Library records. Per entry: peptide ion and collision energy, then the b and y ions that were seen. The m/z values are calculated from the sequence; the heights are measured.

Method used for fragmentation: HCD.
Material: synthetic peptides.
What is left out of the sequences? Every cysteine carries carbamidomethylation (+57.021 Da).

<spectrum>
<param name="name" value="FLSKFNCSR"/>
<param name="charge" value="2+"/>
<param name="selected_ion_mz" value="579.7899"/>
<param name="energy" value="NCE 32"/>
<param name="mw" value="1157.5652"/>
<mzs>175.119 261.160 262.151 348.192 406.198 422.182 449.714 476.287 506.256 536.225 623.355 683.293 811.388 898.420 1011.504</mzs>
<intensities>90 261 34 45 169 60 424 12 222 310 37 884 233 999 52</intensities>
<label>"y1" "b2" "y2" "b3" "y6++" "y3" "y7++" "b4" "y8++" "y4" "b5" "y5" "y6" "y7" "y8"</label>
</spectrum>

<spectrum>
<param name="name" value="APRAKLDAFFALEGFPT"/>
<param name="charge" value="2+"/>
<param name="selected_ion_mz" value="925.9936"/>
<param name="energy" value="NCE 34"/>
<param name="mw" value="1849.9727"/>
<mzs>169.097 217.118 325.198 364.187 396.235 412.243 485.777 524.330 559.311 594.830 651.372 715.893 744.404 752.441 817.938 823.478 970.547 1117.615 1188.652 1301.736 1430.779 1487.801 1634.869</mzs>
<intensities>5 999 29 55 20 26 53 32 69 114 43 30 77 211 18 67 80 74 80 41 61 84 114</intensities>
<label>"b2" "y2" "b3" "y3" "b4" "b8++" "b9++" "b5" "b10++" "b11++" "b12++" "b13++" "b14++" "b7" "b15++" "b8" "b9" "b10" "b11" "b12" "b13" "b14" "b15"</label>
</spectrum>

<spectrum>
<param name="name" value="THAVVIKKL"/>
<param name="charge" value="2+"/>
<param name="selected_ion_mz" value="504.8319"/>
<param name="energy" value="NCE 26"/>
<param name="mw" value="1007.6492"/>
<mzs>132.102 239.114 260.197 310.151 388.292 409.219 439.285 454.308 501.376 508.288 600.444 621.372 699.513 749.467 770.550</mzs>
<intensities>79 917 375 336 157 195 763 270 75 281 116 276 231 162 999</intensities>
<label>"y1" "b2" "y2" "b3" "y3" "b4" "b8++" "y8++" "y4" "b5" "y5" "b6" "y6" "b7" "y7"</label>
</spectrum>

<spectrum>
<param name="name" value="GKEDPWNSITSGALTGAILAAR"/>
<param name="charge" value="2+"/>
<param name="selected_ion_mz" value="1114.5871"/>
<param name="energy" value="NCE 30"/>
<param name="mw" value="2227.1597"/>
<mzs>175.119 186.124 246.156 317.193 430.193 430.277 543.361 671.420 713.325 772.468 827.368 885.552 899.994 914.400 956.589 1013.610 1027.484 1086.076 1100.642 1128.532 1201.690 1314.774 1343.623 1401.806 1515.849 1798.981</mzs>
<intensities>163 65 133 112 567 161 46 117 164 203 168 158 525 43 58 383 276 53 382 63 999 255 39 416 241 301</intensities>
<label>"y1" "b2" "y2" "y3" "b4" "y4" "y5" "y7" "b6" "y8" "b7" "y9" "y18++" "b8" "y10" "y11" "b9" "y21++" "y12" "b10" "y13" "y14" "b13" "y15" "y16" "y18"</label>
</spectrum>

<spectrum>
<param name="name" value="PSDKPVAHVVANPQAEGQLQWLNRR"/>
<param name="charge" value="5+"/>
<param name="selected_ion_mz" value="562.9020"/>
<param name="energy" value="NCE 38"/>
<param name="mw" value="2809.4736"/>
<mzs>175.119 185.092 278.149 279.677 300.119 311.171 331.220 344.194 367.873 372.717 390.888 405.888 416.719 436.746 438.238 445.263 466.253 493.288 515.788 525.267 532.618 551.306 557.317 558.347 585.828 608.328 624.335 650.349 656.854 685.868 695.372 720.883 744.426 749.897 798.424 832.431 855.445 872.485 931.500 985.569 1030.568 1101.605 1215.648</mzs>
<intensities>229 103 13 9 129 10 12 17 14 37 38 26 707 61 80 13 727 95 301 5 85 317 48 21 710 369 24 358 14 999 41 8 23 163 47 73 97 12 39 7 7 14 20</intensities>
<label>"y1" "b2" "b8+++" "y4++" "b3" "b9+++" "y2" "b10+++" "b11+++" "y5++" "y9+++" "b12+++" "b8++" "y6++" "b13+++" "y3" "b9++" "y7++" "b10++" "b5" "y13+++" "b11++" "y8++" "y4" "y9++" "b12++" "b6" "y10++" "b13++" "y11++" "b7" "b14++" "y5" "y12++" "y13++" "b8" "y14++" "y6" "b9" "y7" "b10" "b11" "b12"</label>
</spectrum>

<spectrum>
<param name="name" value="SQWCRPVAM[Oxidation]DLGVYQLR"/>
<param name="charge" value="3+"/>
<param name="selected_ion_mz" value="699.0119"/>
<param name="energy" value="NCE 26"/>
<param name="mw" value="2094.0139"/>
<mzs>175.119 216.098 288.203 359.658 402.177 408.185 416.262 424.753 493.237 555.784 566.755 579.325 591.303 624.268 678.393 680.810 689.363 709.321 718.309 735.415 758.855 767.414 847.429 914.430 940.469 963.526 985.467 1110.561 1181.598 1247.530</mzs>
<intensities>40 427 27 9 42 8 29 10 32 11 65 199 33 166 58 30 91 56 49 592 12 95 308 65 999 111 56 30 16 33</intensities>
<label>"y1" "b2" "y2" "b5++" "b3" "b6++" "y3" "y7++" "b8++" "y9++" "b9++" "y4" "y10++" "b10++" "y5" "b11++" "y12++" "b12++" "b5" "y6" "b13++" "y13++" "y14++" "b7" "y15++" "y8" "b8" "y9" "y10" "b10"</label>
</spectrum>

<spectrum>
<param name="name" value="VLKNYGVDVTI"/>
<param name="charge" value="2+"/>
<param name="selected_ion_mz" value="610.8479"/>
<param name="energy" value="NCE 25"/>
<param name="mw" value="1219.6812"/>
<mzs>132.102 213.160 233.150 332.218 338.195 341.255 387.729 445.243 447.245 455.298 494.777 504.772 545.301 546.313 561.314 603.335 618.361 675.382 766.398 774.451 880.441 889.478 988.546 1008.536 1089.594 1121.620</mzs>
<intensities>141 169 999 34 1 17 5 255 46 37 118 1 235 5 10 11 48 26 8 112 7 182 194 101 42 17</intensities>
<label>"y1" "b2" "y2" "y3" "b6++" "b3" "b7++" "b8++" "y4" "b4" "b9++" "y9++" "b10++" "y5" "y10++" "y6" "b5" "b6" "y7" "b7" "y8" "b8" "b9" "y9" "b10" "y10"</label>
</spectrum>

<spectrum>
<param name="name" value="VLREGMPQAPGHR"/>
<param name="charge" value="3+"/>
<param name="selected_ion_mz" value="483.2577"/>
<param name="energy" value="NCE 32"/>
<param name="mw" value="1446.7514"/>
<mzs>175.119 233.630 269.148 369.199 381.704 392.213 456.242 466.252 537.289 555.325 665.348 674.849 686.365 762.401 911.477 982.514</mzs>
<intensities>227 339 24 152 134 34 29 999 369 97 149 92 939 110 131 118</intensities>
<label>"y1" "y4++" "y5++" "y3" "y7++" "b7++" "b8++" "y4" "y5" "b5" "y6" "y12++" "b6" "y7" "b8" "b9"</label>
</spectrum>

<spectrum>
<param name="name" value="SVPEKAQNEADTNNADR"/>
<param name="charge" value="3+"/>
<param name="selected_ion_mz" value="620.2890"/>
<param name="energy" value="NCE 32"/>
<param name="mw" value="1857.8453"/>
<mzs>175.119 187.108 290.146 345.662 361.183 475.226 589.269 690.317 723.832 788.353 805.344 836.880 876.381 1005.423 1119.466 1247.525 1318.562</mzs>
<intensities>80 216 22 18 52 69 110 179 114 87 220 999 175 32 68 43 60</intensities>
<label>"y1" "b2" "y2" "y6++" "y3" "y4" "y5" "y6" "y13++" "y14++" "y7" "y15++" "y8" "y9" "y10" "y11" "y12"</label>
</spectrum>

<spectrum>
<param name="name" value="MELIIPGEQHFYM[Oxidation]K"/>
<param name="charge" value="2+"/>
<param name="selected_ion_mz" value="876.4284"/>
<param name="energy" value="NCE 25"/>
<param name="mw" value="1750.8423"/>
<mzs>147.113 261.090 294.148 374.174 457.212 487.258 576.761 600.343 604.280 633.303 689.845 697.395 741.339 746.387 810.908 869.397 998.440 1055.462 1148.577 1152.514 1265.598 1295.645 1378.682 1458.709 1491.766 1605.744</mzs>
<intensities>9 116 15 381 17 498 125 146 16 67 25 9 16 50 6 12 4 25 9 999 167 8 35 8 9 6</intensities>
<label>"y1" "b2" "y2" "b3" "y3" "b4" "y9++" "b5" "y4" "y10++" "y11++" "b6" "y5" "y12++" "y13++" "y6" "y7" "y8" "b10" "y9" "y10" "b11" "y11" "b12" "y12" "b13"</label>
</spectrum>